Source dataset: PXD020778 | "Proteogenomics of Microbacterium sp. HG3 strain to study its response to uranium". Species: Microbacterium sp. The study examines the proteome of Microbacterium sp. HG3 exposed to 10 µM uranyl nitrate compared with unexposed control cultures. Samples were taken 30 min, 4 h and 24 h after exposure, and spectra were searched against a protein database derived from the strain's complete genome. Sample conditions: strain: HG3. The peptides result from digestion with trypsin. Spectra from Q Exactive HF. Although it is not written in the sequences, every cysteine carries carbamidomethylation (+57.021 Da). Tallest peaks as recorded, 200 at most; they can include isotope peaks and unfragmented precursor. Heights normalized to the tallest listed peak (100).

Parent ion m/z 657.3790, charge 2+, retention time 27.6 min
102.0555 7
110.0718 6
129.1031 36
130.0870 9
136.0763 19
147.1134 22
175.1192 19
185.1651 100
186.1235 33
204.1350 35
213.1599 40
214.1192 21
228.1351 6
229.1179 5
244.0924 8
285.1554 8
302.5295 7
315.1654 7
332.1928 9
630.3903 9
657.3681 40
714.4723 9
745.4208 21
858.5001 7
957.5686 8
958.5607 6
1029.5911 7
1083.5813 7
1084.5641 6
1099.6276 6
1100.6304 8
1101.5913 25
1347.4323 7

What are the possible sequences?
LVENIDKAVQGK
Match confidence: fairly confident, 90%

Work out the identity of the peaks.
147.1134  y1
204.1350  y2
332.1928  y3
630.3903  y6
745.4208  y7
858.5001  y8
1101.5913  y10
213.1599  b2
129.1031  y1-H2O
130.0870  y1-NH3
186.1235  y2-H2O
315.1654  y3-NH3
1083.5813  y10-H2O
1084.5641  y10-NH3
185.1651  a2
228.1351  NI internal
229.1179  VE internal
244.0924  EN internal
285.1554  VQG internal
102.0555  imm(E)

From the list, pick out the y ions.
y1, y2, y3, y6, y7, y8 and y10.

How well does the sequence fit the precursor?
With a calculated m/z of 657.3748, the error comes to +6.4 ppm.

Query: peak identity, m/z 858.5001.
m/z: 858.5001 | Ion: y8 | Description: the last 8 residues (IDKAVQGK), charge 1+

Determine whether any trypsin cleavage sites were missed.
1 (after K7).